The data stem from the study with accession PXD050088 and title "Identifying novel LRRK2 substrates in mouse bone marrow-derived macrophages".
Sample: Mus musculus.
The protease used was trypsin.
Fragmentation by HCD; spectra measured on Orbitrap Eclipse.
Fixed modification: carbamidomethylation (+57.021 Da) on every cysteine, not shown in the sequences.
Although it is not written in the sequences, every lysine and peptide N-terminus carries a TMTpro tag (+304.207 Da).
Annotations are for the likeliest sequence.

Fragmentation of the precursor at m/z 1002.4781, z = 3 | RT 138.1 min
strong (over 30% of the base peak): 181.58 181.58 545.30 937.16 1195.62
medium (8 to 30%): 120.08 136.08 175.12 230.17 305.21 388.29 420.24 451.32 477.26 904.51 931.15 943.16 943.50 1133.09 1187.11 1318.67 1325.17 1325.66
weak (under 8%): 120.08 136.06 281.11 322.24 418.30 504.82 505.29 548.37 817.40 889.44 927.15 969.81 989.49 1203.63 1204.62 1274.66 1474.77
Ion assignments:
mz,ion
175.12,y1 +R
545.30,y5
989.49,y9
1203.63,y11 +TL
1274.66,y12 +A
1474.77,y14 +SL
420.24,b1 +D
477.26,b2 +G
817.40,b13-H3PO4^2+
969.81,precursor-H3PO4^3+
305.21,tag ion
1204.62,y11 isotope
Candidates: {"DGPPS(ph)ALGS(ph)RESLATLSELDLGAER": 0.80, "DGPPS(ph)ALGSRES(ph)LATLSELDLGAER": 0.10}
Too few site-determining ions to place the modification firmly.
Source protein: RAS protein activator like-3 (Rasal3, Q8C2K5)